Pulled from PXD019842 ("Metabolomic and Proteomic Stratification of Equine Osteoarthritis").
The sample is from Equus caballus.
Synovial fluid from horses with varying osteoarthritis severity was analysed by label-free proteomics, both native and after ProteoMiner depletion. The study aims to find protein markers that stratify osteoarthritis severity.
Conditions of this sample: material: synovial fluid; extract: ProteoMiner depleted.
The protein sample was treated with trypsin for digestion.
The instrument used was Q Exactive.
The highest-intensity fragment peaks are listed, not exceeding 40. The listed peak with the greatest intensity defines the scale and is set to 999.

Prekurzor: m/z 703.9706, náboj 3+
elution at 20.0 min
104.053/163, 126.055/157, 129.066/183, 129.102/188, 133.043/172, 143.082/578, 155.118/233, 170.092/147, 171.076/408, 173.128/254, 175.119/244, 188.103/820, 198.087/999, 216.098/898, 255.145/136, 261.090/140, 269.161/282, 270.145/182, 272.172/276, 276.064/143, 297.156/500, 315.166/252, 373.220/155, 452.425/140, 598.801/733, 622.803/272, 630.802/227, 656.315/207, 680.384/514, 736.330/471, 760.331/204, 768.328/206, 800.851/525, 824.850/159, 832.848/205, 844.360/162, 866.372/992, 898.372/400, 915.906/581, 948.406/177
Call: NTVMEC[Carbamidomethyl]DAC[Carbamidomethyl]GM[Oxidation]QPARTPR (low, 60%) / NTVM[Oxidation]EC[Carbamidomethyl]DAC[Carbamidomethyl]GMQPARTPR (very low, 30%)
The doubt is over which residue is modified.
Protein: Cartilage oligomeric matrix protein (COMP, F6U3D3)
Position in protein: 69-86
Peaks accounted for (first sequence):
104.053/163 imm M, 126.055/157 ?, 129.066/183 ?, 129.102/188 ?, 133.043/172 imm C(cam), 143.082/578 ?, 155.118/233 ?, 170.092/147 ?, 171.076/408 ?, 173.128/254 ?, 175.119/244 y1, 188.103/820 a2, 198.087/999 b2-H2O, 216.098/898 b2, 255.145/136 y2-NH3, 261.090/140 int ME, 269.161/282 ?, 270.145/182 ?, 272.172/276 y2, 276.064/143 int C[Carbamidomethyl]D, 297.156/500 b3-H2O, 315.166/252 b3, 373.220/155 y3, 452.425/140 ?, 598.801/733 y11-CH4SO²⁺, 622.803/272 ?, 630.802/227 y11²⁺, 656.315/207 ?, 680.384/514 y6-NH3, 736.330/471 y13-CH4SO²⁺, 760.331/204 ?, 768.328/206 y13²⁺, 800.851/525 y14-CH4SO²⁺, 824.850/159 ?, 832.848/205 y14²⁺, 844.360/162 ?, 866.372/992 y15-CH4SO²⁺, 898.372/400 y15²⁺, 915.906/581 ?, 948.406/177 ?